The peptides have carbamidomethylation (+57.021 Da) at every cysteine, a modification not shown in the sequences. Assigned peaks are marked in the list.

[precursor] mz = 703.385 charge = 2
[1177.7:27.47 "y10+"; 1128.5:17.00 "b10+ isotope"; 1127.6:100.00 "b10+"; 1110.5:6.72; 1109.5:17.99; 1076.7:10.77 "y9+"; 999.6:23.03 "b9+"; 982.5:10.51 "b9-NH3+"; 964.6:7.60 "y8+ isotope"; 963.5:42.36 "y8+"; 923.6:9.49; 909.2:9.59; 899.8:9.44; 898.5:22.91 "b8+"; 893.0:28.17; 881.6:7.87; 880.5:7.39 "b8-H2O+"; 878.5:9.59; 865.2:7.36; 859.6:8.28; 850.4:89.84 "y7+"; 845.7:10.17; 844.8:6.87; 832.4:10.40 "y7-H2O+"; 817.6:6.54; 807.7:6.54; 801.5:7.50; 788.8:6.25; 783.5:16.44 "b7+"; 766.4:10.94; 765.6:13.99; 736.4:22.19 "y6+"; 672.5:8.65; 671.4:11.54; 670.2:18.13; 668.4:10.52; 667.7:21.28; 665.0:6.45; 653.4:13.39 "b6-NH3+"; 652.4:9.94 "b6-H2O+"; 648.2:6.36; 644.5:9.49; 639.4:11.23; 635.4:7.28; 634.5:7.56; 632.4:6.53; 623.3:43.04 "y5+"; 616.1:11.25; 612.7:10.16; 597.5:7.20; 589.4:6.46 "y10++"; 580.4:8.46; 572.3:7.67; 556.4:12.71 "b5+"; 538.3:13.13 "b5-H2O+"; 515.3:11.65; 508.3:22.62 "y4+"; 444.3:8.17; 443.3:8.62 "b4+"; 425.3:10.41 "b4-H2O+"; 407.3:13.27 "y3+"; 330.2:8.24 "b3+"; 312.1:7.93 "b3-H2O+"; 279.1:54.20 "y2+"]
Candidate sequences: {"VETLLNLDTKPY": "almost certain, 99%"}
Intensity explained: 63%
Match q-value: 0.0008
Measured neutral mass: 1404.755 Da
Termini: one end was not made by the enzyme
Order not fixed by the main ion series: V1-E2, P11-Y12

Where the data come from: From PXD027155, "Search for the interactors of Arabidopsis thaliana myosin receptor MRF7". Source species: Arabidopsis thaliana. Conditions of this sample: strain: Col-0; material: whole seedlings; genotype: overexpression of GFP-MRF7; treatment: GFP-Trap pull-down; time: 2 weeks; medium: half-strength MS agar; extract: GFP-Trap co-immunoprecipitate, in-gel trypsin digest. The peptides result from digestion with trypsin. Note that the data were acquired on LTQ Orbitrap Velos with CID fragmentation. The fragment scans are low resolution (about ±0.5 m/z).